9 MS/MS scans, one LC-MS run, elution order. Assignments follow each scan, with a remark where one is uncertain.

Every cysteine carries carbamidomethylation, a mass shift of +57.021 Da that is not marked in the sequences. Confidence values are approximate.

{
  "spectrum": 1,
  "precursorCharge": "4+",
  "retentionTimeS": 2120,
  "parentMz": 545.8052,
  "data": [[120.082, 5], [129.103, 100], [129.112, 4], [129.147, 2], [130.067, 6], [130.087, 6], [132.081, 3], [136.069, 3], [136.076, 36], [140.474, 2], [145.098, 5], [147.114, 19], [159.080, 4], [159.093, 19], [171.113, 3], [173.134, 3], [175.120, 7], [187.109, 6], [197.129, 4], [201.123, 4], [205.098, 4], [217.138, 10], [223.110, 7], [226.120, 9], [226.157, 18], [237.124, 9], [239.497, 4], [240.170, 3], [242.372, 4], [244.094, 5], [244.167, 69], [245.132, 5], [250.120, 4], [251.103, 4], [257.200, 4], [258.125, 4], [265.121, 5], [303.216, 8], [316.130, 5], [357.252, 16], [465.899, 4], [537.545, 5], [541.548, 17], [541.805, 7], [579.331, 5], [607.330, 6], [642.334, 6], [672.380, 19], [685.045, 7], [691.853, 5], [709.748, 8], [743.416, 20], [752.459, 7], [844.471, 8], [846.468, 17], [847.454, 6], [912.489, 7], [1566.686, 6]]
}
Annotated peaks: 147.114 = y1 | 244.167 = y2 | 357.252 = y3 | 672.380 = y5 | 743.416 = y6 | 844.471 = y7 | 257.200 = b2 | 129.103 = b2^2 | 752.459 = b6 | 912.489 = b15^2 | 130.087 = y1-NH3 | 226.157 = y2-H2O | 642.334 = y11-NH3^2 | 240.170 = b2-NH3 | 607.330 = b5-NH3 | 541.548 = parent-NH3^4 | 205.098 = int(GF) | 244.094 = int(QD) | 258.125 = int(AW) | 316.130 = int(WE) | 120.082 = imm(F) | 136.076 = imm(Y) | 159.093 = imm(W)
Candidates, best first: {"KKGFYKQDVNKTAWELPK": 0.90}
PTMs: none
Precursor mass error: +5.8 ppm
Matched intensity: 67%
Taxon: Homo sapiens
Order not shown by the fragments: G3-K6, Q7-K11, W14-E15

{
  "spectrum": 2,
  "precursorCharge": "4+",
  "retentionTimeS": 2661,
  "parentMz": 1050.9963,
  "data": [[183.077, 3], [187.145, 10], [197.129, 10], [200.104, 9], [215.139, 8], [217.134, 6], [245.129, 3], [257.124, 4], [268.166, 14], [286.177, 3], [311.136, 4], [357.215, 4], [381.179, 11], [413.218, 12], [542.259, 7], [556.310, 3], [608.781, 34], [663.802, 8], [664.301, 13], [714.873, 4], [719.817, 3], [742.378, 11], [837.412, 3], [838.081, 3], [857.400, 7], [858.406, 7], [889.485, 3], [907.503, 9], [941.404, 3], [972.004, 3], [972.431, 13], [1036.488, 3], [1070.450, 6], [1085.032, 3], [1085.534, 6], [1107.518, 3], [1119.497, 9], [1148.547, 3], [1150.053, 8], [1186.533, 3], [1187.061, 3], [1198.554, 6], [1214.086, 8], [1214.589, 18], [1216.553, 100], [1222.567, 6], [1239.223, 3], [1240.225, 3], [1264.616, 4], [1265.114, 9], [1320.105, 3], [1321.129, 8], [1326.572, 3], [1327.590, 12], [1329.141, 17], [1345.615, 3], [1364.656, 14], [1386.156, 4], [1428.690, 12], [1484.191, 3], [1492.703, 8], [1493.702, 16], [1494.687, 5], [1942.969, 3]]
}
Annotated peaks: 413.218 = y3 | 542.259 = y4 | 742.378 = y6 | 857.400 = y7 | 972.431 = y8 | 1119.497 = y9 | 1216.553 = y10 | 608.781 = y10^2 | 1239.223 = y31^3 | 215.139 = b2 | 286.177 = b3 | 357.215 = b4 | 556.310 = b6 | 907.503 = b9 | 1942.969 = b17 | 972.004 = b17^2 | 1085.032 = b19^2 | 1214.086 = b21^2 | 1264.616 = b22^2 | 1329.141 = b23^2 | 1364.656 = b24^2 | 1428.690 = b25^2 | 1492.703 = b26^2 | 1198.554 = y10-H2O | 1327.590 = y11-NH3 | 663.802 = y11-H2O^2 | 664.301 = y11-NH3^2 | 197.129 = b2-H2O | 268.166 = b3-H2O | 889.485 = b9-H2O | 1484.191 = b26-NH3^2 | 187.145 = a2 | 200.104 = int(AQ) | 217.134 = int(PF-CO) | 245.129 = int(PF) | 257.124 = int(QQ) | 858.406 = y7 isotope | 1085.534 = b19^2 isotope | 1214.589 = b21^2 isotope | 1265.114 = b22^2 isotope
Candidates, best first: {"LTAAQALTHPFFEPFRDPEEETEAQQPFDDSLEHEK as its M+1 isotope": 0.90}
PTMs: none
Matched intensity: 79%
Taxon: Homo sapiens
Order not shown by the fragments: L1-T2, L7-H9, P10-D17, P18-E19, S31-L32, H34-K36

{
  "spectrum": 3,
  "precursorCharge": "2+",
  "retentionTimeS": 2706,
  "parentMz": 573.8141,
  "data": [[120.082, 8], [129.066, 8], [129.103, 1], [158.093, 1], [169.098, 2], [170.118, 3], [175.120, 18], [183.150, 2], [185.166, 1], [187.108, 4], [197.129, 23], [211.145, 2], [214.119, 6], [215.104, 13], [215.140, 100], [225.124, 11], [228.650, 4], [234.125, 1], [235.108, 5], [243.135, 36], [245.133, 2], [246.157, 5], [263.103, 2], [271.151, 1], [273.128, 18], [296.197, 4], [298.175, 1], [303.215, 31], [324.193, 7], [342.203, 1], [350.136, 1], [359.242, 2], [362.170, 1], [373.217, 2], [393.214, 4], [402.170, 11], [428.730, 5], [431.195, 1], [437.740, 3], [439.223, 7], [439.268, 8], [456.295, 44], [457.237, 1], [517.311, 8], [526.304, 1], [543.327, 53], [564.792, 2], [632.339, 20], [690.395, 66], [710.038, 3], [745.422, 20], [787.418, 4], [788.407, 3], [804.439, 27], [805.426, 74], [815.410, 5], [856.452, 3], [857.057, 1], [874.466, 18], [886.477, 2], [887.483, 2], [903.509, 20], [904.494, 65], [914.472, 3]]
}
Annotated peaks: 175.120 = y1 | 246.157 = y2 | 359.242 = y3 | 456.295 = y4 | 543.327 = y5 | 690.395 = y6 | 805.426 = y7 | 904.494 = y8 | 243.135 = b2 | 342.203 = b3 | 158.093 = y1-NH3 | 439.268 = y4-NH3 | 526.304 = y5-NH3 | 787.418 = y7-H2O | 886.477 = y8-H2O | 225.124 = b2-H2O | 324.193 = b3-H2O | 439.223 = b4-H2O | 215.140 = a2 | 183.150 = int(PI-CO) | 187.108 = int(VN[Deamidated]-CO) | 211.145 = int(PI) | 215.104 = int(VN[Deamidated]) | 235.108 = int(FS) | 263.103 = int(N[Deamidated]F) | 298.175 = int(SPI) | 350.136 = int(N[Deamidated]FS) | 362.170 = int(VN[Deamidated]F) | 120.082 = imm(F)
Candidates, best first: {"EIVN[Deamidated]FSPIAR": 0.99}
PTMs: deamidation on N4
Precursor mass error: +4.9 ppm
Matched intensity: 67%
Taxon: Homo sapiens
Order not shown by the fragments: E1-I2

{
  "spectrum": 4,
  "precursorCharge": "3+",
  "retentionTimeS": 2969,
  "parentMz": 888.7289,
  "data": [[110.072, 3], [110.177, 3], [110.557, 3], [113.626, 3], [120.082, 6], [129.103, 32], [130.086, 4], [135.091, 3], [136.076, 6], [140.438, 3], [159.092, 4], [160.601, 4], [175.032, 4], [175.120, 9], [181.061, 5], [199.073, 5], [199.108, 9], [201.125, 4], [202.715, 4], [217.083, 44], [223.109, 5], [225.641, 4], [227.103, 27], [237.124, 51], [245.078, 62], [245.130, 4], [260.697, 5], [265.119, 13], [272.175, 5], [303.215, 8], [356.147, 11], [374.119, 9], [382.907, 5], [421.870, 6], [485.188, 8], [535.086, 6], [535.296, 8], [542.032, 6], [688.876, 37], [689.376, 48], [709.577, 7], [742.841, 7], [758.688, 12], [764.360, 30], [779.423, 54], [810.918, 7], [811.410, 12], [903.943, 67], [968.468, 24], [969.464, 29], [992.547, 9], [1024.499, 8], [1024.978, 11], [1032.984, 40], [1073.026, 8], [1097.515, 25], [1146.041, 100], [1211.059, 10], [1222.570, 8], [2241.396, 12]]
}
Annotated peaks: 175.120 = y1 | 535.296 = y4 | 779.423 = y6 | 992.547 = y9 | 688.876 = y12^2 | 810.918 = y14^2 | 903.943 = y16^2 | 968.468 = y17^2 | 1032.984 = y18^2 | 1097.515 = y19^2 | 1146.041 = y20^2 | 764.360 = y20^3 | 245.078 = b2 | 374.119 = b3 | 217.083 = a2 | 199.108 = int(EP-CO) | 227.103 = int(EP) | 245.130 = int(PF) | 356.147 = int(EEP) | 485.188 = int(EEPE) | 120.082 = imm(F) | 689.376 = y12^2 isotope
Candidates, best first: {"DEEPEEEGEEDLRDGGVPFFVNR": 0.99}
PTMs: none
Precursor mass error: +1.0 ppm
Matched intensity: 66%
Taxon: Homo sapiens
Order not shown by the fragments: D1-E2, G8-E9, E10-D11, L12-D14, G15-V17, P18-F19, F20-N22

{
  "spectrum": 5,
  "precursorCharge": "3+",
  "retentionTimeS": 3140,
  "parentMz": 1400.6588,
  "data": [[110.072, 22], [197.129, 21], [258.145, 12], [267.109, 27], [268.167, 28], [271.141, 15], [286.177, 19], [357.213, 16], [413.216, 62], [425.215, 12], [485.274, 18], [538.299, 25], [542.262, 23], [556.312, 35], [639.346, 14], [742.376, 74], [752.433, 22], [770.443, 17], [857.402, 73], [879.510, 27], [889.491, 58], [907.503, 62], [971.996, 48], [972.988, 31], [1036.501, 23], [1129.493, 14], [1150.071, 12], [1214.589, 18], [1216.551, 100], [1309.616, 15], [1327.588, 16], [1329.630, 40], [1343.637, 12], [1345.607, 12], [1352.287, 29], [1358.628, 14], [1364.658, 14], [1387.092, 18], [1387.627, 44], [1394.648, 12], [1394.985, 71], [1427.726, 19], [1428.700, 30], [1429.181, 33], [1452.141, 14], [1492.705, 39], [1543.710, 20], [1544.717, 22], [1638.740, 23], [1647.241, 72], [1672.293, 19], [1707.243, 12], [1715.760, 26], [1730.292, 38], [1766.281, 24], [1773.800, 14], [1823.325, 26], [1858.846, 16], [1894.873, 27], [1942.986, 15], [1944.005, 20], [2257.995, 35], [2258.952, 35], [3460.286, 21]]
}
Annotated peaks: 413.216 = y3 | 542.262 = y4 | 742.376 = y6 | 857.402 = y7 | 1216.551 = y10 | 1543.710 = y13 | 1773.800 = y15 | 2257.995 = y19 | 1129.493 = y19^2 | 1647.241 = y27^2 | 1715.760 = y28^2 | 1766.281 = y29^2 | 286.177 = b3 | 357.213 = b4 | 485.274 = b5 | 556.312 = b6 | 770.443 = b8 | 907.503 = b9 | 1427.726 = b13 | 1942.986 = b17 | 971.996 = b17^2 | 1364.658 = b24^2 | 1428.700 = b25^2 | 1492.705 = b26^2 | 1672.293 = b29^2 | 258.145 = y2-H2O | 1327.588 = y11-NH3 | 1638.740 = y27-NH3^2 | 1707.243 = y28-NH3^2 | 197.129 = b2-H2O | 268.167 = b3-H2O | 538.299 = b6-H2O | 752.433 = b8-H2O | 889.491 = b9-H2O | 879.510 = a9 | 1394.648 = parent-H2O^3 | 1394.985 = parent-NH3^3 | 267.109 = int(EH) | 271.141 = int(AAQ) | 425.215 = int(AQQP) | 110.072 = imm(H) | 1544.717 = y13 isotope | 1944.005 = b17 isotope
Candidates, best first: {"LTAAQALTHPFFEPFRDPEEETEAQQPFDDSLEHEK": 0.98}
PTMs: none
Precursor mass error: +3.6 ppm
Matched intensity: 73%
Taxon: Homo sapiens
Order not shown by the fragments: L1-A3, P10-E13, P14-D17, P18-E21, T22-E23, P27-D29, S31-L32, H34-K36

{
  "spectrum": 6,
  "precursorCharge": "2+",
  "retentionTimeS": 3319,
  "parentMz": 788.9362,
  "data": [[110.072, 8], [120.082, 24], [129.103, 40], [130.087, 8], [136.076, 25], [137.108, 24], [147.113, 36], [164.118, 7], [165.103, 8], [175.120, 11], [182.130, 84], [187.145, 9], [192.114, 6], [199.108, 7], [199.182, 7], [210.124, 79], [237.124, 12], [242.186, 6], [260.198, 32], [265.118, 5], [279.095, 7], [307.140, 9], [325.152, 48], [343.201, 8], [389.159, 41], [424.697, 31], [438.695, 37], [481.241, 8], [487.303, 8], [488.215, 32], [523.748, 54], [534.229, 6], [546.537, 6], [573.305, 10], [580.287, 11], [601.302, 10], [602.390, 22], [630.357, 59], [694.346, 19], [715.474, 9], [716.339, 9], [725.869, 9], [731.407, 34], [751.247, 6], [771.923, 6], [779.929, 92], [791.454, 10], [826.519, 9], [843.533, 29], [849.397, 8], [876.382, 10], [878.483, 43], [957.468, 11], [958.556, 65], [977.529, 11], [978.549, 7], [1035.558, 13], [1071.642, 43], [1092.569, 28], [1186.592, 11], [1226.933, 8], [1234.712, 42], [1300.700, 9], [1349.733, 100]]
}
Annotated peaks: 147.113 = y1 | 260.198 = y2 | 602.390 = y5 | 715.474 = y6 | 843.533 = y7 | 958.556 = y8 | 1071.642 = y9 | 1234.712 = y10 | 1349.733 = y11 | 129.103 = y1-H2O | 130.087 = y1-NH3 | 242.186 = y2-H2O | 210.124 = b2-H2O | 325.152 = b3-H2O | 488.215 = b4-H2O | 601.302 = b5-H2O | 957.468 = b8-H2O | 779.929 = parent-H2O^2 | 343.201 = int(QLT) | 136.076 = imm(Y)
Candidates, best first: {"[Acetyl]-GKDYLDQLTQILK": 0.99}
PTMs: acetylation on the N-terminus
Precursor mass error: +4.5 ppm
Matched intensity: 49%
Taxon: Homo sapiens
Order not shown by the fragments: G1-K2, T9-I11
Likely interfering peptide: HMQHENVIGLLDVFTPASSLR [z=3] - 175.120 = y1 | 534.229 = b4 | 630.357 = y6 | 731.407 = y7 | 876.382 = b7 | 1092.569 = y10

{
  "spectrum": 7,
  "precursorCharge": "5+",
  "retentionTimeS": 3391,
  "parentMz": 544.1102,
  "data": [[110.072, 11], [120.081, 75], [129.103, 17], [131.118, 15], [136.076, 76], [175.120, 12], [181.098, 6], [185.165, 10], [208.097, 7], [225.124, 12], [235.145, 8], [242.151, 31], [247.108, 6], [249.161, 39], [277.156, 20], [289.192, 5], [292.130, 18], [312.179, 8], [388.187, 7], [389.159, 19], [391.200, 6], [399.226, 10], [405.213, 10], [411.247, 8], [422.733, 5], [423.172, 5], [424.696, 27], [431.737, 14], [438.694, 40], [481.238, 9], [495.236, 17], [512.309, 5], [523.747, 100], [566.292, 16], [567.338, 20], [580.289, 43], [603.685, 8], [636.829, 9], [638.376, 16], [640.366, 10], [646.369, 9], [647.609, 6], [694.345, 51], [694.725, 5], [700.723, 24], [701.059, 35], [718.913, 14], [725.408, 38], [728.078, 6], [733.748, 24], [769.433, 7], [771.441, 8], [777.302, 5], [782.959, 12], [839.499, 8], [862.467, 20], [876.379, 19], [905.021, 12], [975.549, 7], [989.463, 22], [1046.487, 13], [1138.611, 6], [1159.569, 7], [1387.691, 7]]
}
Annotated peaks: 175.120 = y1 | 312.179 = y2 | 411.247 = y3 | 567.338 = y5 | 638.376 = y6 | 725.408 = y7 | 862.467 = y8 | 431.737 = y8^2 | 975.549 = y9 | 1138.611 = y10 | 718.913 = y13^2 | 782.959 = y14^2 | 839.499 = y15^2 | 905.021 = y16^2 | 603.685 = y16^3 | 646.369 = y17^3 | 700.723 = y18^3 | 733.748 = y19^3 | 771.441 = y20^3 | 242.151 = b2 | 405.213 = b3 | 769.433 = b20^3 | 422.733 = y8-H2O^2 | 225.124 = b2-NH3 | 388.187 = b3-NH3 | 391.200 = int(VYQ) | 423.172 = int(YQM) | 110.072 = imm(H) | 136.076 = imm(Y) | 701.059 = y18^3 isotope
Candidates, best first: {"IQYLVYQMLKGLKYIHSAGVVHR": 0.99}
PTMs: none
Precursor mass error: +3.7 ppm
Matched intensity: 41%
Taxon: Homo sapiens
Order not shown by the fragments: I1-Q2, G11-K13, G19-V20

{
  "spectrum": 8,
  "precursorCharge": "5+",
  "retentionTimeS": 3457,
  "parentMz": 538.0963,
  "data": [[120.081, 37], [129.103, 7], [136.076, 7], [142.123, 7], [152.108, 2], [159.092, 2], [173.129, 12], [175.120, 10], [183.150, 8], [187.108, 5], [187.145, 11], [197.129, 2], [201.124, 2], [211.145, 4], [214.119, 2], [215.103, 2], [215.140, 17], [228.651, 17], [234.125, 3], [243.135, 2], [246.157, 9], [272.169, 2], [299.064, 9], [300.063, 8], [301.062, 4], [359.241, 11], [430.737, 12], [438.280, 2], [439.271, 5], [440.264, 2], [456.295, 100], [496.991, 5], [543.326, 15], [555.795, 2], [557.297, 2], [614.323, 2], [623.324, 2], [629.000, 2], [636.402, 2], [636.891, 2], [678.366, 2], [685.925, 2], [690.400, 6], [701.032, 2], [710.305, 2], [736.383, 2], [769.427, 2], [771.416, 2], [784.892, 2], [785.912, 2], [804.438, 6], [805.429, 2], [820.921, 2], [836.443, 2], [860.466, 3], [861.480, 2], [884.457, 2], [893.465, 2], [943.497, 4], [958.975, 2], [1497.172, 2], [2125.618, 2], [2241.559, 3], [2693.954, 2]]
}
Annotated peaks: 175.120 = y1 | 246.157 = y2 | 359.241 = y3 | 456.295 = y4 | 228.651 = y4^2 | 543.326 = y5 | 272.169 = y5^2 | 690.400 = y6 | 804.438 = y7 | 215.140 = b2 | 771.416 = b12^2 | 439.271 = y4-NH3 | 197.129 = b2-H2O | 187.145 = a2 | 173.129 = int(TV-CO) | 183.150 = int(PI-CO) | 187.108 = int(VD-CO) | 201.124 = int(TV) | 211.145 = int(PI) | 214.119 = int(VN) | 215.103 = int(VD) | 243.135 = int(EI) | 120.081 = imm(F) | 136.076 = imm(Y) | 159.092 = imm(W)
Candidates, best first: {"LTVDEWKQHIYKEIVNFSPIAR": 0.90}
PTMs: none
Precursor mass error: +6.4 ppm
Matched intensity: 72%
Taxon: Homo sapiens
Order not shown by the fragments: L1-T2, V3-K12, E13-V15

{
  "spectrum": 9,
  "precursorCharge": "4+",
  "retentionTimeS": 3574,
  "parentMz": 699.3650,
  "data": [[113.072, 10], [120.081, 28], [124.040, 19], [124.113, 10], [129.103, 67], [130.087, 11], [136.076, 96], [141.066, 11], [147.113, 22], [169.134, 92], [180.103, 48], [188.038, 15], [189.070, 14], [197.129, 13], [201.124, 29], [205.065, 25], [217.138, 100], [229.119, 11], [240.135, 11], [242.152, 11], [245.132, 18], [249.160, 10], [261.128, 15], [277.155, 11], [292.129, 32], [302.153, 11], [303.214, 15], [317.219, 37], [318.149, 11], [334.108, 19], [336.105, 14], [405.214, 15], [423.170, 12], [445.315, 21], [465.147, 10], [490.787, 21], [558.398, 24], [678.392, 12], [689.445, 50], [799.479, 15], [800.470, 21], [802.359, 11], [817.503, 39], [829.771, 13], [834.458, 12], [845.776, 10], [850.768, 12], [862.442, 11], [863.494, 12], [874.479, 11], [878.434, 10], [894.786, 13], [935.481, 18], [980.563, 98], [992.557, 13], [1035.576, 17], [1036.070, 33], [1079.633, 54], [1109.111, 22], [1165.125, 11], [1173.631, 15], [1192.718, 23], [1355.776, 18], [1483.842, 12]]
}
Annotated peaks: 147.113 = y1 | 317.219 = y3 | 445.315 = y4 | 558.398 = y5 | 689.445 = y6 | 817.503 = y7 | 980.563 = y8 | 490.787 = y8^2 | 1079.633 = y9 | 1192.718 = y10 | 1355.776 = y11 | 678.392 = y11^2 | 1483.842 = y12 | 1035.576 = y17^2 | 1109.111 = y18^2 | 1173.631 = y19^2 | 261.128 = b2 | 318.149 = b3 | 129.103 = y1-H2O | 130.087 = y1-NH3 | 800.470 = y7-NH3 | 1165.125 = y19-NH3^2 | 197.129 = b2-CH4SO | 189.070 = int(GM) | 205.065 = int(M[Oxidation]G) | 217.138 = int(ML-CO) | 242.152 = int(IQ) | 245.132 = int(ML) | 249.160 = int(YL-CO) | 277.155 = int(YL) | 292.129 = int(QY) | 336.105 = int(M[Oxidation]GM) | 405.214 = int(IQY) | 423.170 = int(YQM) | 465.147 = int(M[Oxidation]GME) | 120.081 = imm(F) | 136.076 = imm(Y) | 1036.070 = y17^2 isotope
Candidates, best first: {"IM[Oxidation]GMEFSEEKIQYLVYQMLKGLK": 0.50, "IMGM[Oxidation]EFSEEKIQYLVYQMLKGLK": 0.45}
The fragments leave the site open.
Taxon: Homo sapiens

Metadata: The sample under study is from Homo sapiens. enzyme=trypsin. The data were collected using HCD fragmentation.